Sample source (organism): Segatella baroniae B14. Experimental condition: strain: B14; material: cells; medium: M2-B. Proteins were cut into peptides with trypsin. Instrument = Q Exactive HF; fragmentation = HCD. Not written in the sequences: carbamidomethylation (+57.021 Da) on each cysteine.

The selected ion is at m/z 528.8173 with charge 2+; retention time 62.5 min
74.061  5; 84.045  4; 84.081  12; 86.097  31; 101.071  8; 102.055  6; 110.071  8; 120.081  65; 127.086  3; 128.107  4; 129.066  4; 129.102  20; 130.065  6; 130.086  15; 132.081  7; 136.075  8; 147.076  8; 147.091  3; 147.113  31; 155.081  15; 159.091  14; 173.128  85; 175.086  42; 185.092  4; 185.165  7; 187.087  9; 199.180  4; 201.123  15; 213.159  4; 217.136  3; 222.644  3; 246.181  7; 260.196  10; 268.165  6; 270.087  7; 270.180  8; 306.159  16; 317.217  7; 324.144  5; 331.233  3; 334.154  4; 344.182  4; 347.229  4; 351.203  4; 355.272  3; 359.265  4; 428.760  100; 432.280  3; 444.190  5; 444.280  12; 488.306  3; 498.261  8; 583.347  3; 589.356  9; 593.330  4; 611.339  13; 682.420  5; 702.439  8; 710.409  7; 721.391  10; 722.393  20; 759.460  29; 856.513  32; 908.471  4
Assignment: TVPGLTELVK
Match confidence: almost certain
Modified residues: none
Chemical formula: C48H85N11O15
Calculated monoisotopic mass: 1055.6227 Da
Precursor mass error: -2.5 ppm
Backbone bonds with an ion: 8 of 9
From protein: Altronate oxidoreductase (PBR_1060, D8DSU1)
Position in protein: 465-474
Measured neutral mass: 1055.620 Da
Residues whose order the peaks leave open: T1-V2
Peak assignments: a1 74.061; imm E-H2O 84.045; imm K-NH3 84.081; imm L/I 86.097; imm E 102.055; PG-CO internal 127.086; y1-H2O 129.102; y1-NH3 130.086; y1 147.113; PG internal 155.081; a2 173.128; LV-CO internal 185.165; b2 201.123; LV internal 213.159; y2 246.181; PGL internal 268.165; a3 270.180; LTE internal 344.182; y3 359.265; y8++ 428.760; y4 488.306; y5 589.356; PGLTEL internal 611.339; y6 702.439; y7 759.460; y8 856.513